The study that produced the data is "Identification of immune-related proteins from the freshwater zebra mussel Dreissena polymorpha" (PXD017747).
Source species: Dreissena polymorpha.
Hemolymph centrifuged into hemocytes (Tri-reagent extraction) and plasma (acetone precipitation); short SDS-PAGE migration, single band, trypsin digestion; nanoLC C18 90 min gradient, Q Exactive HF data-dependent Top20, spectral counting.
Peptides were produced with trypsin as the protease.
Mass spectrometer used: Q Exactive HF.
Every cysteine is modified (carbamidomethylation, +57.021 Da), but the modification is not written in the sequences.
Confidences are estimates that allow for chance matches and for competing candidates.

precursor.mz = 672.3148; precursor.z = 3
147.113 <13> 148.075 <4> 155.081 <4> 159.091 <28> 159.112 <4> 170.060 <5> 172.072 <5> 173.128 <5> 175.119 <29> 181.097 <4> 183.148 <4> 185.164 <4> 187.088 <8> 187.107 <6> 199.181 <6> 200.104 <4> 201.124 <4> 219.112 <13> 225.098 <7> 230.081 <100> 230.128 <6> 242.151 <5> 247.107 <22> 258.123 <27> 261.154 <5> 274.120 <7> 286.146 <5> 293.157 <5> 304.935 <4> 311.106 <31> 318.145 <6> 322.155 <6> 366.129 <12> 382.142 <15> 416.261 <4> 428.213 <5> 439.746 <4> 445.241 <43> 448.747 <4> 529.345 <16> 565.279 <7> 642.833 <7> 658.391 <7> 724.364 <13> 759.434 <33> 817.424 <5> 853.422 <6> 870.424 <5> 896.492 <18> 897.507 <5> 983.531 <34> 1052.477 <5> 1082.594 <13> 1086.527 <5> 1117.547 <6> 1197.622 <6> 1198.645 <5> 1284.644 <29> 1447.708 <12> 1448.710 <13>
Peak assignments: y1 +R at 175.119; y3 +IQ at 416.261; y4 +L at 529.345; y5 +E at 658.391; y6 +T at 759.434; y7 +H at 896.492; y7^2 at 448.747; y8 +S at 983.531; y9 +V at 1082.594; y10 +D at 1197.622; y11 +S at 1284.644; y11^2 at 642.833; y12 +Y at 1447.708; y12^2 at 724.364; b2 +YM[Oxidation] at 311.106; b3 +A at 382.142; y2-NH3 at 286.146; y7-H2O^2 at 439.746; b2-CH4SO at 247.107; b3-CH4SO at 318.145; VS-CO internal at 159.112; VS internal at 187.107; SH internal at 225.098; AW-CO internal at 230.128; IQ internal at 242.151; AW internal at 258.123; YSD internal at 366.129; immonium W at 159.091; y12 isotope at 1448.710
Best hit: YM[Oxidation]AWYSDVSHTELIQR 0.99
Chemical formula: C90H131N23O28S | Theoretical neutral mass: 2013.9255 Da | Precursor error: -1.4 ppm | Bonds covered: 13 of 15 | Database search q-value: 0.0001 | Protein: Beta-glucuronidase (DPMN_007002, A0A9D4MWH5) | Species: Dreissena polymorpha | Measured neutral mass: 2013.923 Da